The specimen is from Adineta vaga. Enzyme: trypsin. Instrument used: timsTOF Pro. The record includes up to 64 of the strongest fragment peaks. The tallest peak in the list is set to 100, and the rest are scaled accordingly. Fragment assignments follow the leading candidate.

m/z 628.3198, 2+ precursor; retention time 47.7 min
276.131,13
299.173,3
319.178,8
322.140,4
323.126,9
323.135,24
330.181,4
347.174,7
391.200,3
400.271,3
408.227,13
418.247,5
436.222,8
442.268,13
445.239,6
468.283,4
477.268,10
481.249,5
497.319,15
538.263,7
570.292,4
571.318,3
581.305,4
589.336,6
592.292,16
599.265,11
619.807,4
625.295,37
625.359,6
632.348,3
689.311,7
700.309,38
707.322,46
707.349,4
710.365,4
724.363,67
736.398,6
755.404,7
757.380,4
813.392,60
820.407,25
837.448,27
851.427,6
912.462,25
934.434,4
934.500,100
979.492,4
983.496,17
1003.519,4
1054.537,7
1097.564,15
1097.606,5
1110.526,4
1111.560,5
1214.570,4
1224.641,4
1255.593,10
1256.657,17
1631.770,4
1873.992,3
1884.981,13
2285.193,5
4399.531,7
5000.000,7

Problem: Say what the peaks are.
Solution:
m/z 538.263: y4
m/z 625.295: y5
m/z 724.363: y6
m/z 837.448: y7
m/z 934.500: y8
m/z 1097.564: y9
m/z 322.140: b3
m/z 619.807: precursor-17^2

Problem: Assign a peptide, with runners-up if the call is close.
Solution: TGYPIVSSEFR
How sure: firm
Probably co-isolated: YDQDFFPPTK, 2+, precursor 629.29. Ions: y4 442.268, y5 589.336, y7 851.427, y8 979.492